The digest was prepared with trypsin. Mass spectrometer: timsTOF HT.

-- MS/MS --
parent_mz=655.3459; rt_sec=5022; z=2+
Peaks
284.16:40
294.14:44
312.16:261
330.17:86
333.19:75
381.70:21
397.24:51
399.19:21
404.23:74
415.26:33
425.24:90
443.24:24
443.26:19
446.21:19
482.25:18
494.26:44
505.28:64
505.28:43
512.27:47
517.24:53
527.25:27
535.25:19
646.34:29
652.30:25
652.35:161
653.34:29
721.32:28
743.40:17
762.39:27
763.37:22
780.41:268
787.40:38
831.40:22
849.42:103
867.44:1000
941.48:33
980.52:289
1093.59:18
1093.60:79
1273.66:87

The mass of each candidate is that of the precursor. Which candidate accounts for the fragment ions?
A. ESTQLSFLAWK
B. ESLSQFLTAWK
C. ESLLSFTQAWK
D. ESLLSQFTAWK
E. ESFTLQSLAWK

Best fit: D
In terms of matched b and y ions, the counts are 3 for A, 6 for B, 8 for C, 10 for D and 3 for E.

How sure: 0.99
Fragment assignments: 312.16 b3-H2O+, 330.17 b3+, 333.19 y2+, 381.70 y6-H2O++, 404.23 y3+, 415.26 a4+, 425.24 b4-H2O+, 443.26 b4+, 482.25 y8-NH3++, 505.28 y4+, 512.27 b5-H2O+, 646.34 parent-H2O++, 652.35 y5+, 762.39 y6-H2O+, 763.37 y6-NH3+, 780.41 y6+, 787.40 b7-H2O+, 849.42 y7-H2O+, 867.44 y7+, 980.52 y8+, 1093.60 y9+